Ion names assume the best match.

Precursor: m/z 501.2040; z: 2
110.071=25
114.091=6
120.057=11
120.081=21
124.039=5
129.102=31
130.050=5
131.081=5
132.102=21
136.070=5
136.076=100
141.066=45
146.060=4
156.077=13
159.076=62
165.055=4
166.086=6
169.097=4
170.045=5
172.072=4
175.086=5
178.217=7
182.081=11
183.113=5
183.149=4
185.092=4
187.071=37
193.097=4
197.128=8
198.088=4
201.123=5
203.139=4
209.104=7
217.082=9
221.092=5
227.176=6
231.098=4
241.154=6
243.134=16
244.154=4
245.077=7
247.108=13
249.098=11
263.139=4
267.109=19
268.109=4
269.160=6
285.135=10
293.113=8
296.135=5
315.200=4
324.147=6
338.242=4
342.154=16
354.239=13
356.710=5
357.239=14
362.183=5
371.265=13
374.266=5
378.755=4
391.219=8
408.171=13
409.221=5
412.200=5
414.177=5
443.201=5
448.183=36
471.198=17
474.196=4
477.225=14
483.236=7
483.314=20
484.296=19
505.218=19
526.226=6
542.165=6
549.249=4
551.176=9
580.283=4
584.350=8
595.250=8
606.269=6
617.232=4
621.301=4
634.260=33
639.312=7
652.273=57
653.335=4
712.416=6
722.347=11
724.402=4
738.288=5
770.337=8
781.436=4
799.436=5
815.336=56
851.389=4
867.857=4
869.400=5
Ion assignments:
- y1 +Y, 182.08
- y3 +HE, 448.18
- y4 +F, 595.25
- y5 +G, 652.27
- y6 +Y, 815.34
- y6++, 408.17
- b2 +GE, 187.07
- y2-H2O, 293.11
- y5-H2O, 634.26
- a2, 159.08
- YG-CO internal, 193.10
- YG internal, 221.09
- HE-H2O internal, 249.10
- HE internal, 267.11
- FH internal, 285.14
- GFH internal, 342.15
- FHE internal, 414.18
- GFHE internal, 471.20
- YGFH internal, 505.22
- imm. H, 110.07
- imm. F, 120.08
- imm. Y, 136.08
Top candidate: GEYGFHEY, probable
Modifications: none
Chemical formula: C47H56N10O15
Precursor mass error: +0.8 ppm
Backbone bonds with an ion: 5 of 7
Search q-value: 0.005
From protein: Aldehyde dehydrogenase 1A1 (ALDH1A1, P00352)
Residues: 479-486
Taxon: Homo sapiens
Measured neutral mass: 1000.393 Da
Order taken from the database: G1-E2, H6-E7

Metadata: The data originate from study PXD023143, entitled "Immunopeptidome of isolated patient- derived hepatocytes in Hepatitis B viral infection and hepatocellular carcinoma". In terms of species, the sample is from Homo sapiens. The sample: extract: HLA-I bound peptides (immunoprecipitation). Enzyme: none (no digestion step). Fragment spectra were generated by HCD and measured on Orbitrap Fusion Lumos.